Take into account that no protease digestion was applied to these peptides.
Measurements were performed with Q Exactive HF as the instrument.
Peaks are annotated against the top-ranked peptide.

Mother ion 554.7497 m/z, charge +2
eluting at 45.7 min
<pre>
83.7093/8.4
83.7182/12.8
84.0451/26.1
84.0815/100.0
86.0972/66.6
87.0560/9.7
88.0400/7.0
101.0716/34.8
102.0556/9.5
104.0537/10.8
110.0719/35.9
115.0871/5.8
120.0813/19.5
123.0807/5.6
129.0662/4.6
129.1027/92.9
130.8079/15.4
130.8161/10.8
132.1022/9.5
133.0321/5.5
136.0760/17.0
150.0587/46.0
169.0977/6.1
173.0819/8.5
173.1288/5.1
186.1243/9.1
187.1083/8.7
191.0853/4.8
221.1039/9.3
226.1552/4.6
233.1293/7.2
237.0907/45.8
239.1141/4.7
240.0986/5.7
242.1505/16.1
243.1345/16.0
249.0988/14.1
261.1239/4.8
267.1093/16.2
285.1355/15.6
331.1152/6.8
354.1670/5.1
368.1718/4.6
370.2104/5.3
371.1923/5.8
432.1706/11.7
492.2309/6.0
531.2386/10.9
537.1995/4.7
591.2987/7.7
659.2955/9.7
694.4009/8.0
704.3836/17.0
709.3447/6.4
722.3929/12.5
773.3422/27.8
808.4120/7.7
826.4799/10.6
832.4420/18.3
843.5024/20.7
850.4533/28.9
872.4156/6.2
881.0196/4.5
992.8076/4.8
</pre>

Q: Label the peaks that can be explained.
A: 150.06 y1 +M | 237.09 y2 +S | 285.14 b2 +FH | 432.17 b3 +M(+15.99) | 531.24 b4 +V | 659.30 b5 +Q | 773.34 b6 +N | 872.42 b7 +V | 368.17 b3-CH4SO | 709.34 b6-CH4SO | 808.41 b7-CH4SO | 84.05 Q-NH3 immonium | 87.06 N immonium | 101.07 Q immonium | 104.05 M immonium | 110.07 H immonium | 120.08 F immonium

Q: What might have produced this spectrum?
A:
#1 FHM(+15.99)VQNVSM	99%

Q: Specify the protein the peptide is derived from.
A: Plexin-D1 (PLXND1, Q9Y4D7), residues 1094 to 1102.

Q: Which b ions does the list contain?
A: b2, b3, b4, b5, b6 and b7.

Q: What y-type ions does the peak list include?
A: y1 and y2.